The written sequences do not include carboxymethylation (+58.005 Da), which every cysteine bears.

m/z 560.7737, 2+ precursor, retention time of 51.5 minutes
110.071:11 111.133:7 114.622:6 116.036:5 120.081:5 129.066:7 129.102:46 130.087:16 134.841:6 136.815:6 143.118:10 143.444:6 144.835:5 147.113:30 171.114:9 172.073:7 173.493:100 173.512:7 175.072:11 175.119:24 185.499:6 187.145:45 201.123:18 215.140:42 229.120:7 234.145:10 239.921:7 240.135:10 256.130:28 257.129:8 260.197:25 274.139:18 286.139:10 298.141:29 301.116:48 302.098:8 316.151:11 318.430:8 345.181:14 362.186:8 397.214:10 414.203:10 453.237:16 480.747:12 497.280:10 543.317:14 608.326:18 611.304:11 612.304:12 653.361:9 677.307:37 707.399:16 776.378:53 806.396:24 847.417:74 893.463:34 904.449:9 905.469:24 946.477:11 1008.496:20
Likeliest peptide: SSVAVNNCIR
Probability: 99%
Other possibilities: none close
Modified residues: only the fixed ones | Molecular formula: C44H77N15O17S | Mass error: -1.3 ppm | Share of listed intensity explained: 24% | Cleavages seen: 5 of 9 | Observed mass: 1119.533 Da | Stretches of unproven order: N6-I9
Fragment matches: b2 = 175.072 | y1 = 175.119 | b3-H2O = 256.130 | b3 = 274.139 | b4 = 345.181 | y5 = 677.307 | y6 = 776.378 | y7 = 847.417 | y8 = 946.477

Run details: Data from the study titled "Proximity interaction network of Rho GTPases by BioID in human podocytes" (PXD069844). Organism: Homo sapiens. Conditions of this sample: material: immortalized podocytes, streptavidin pulldown; treatment: BioID bait Cdc42; genotype: wild type. Protein cleavage by trypsin. Measurements were performed with Orbitrap Fusion as the instrument.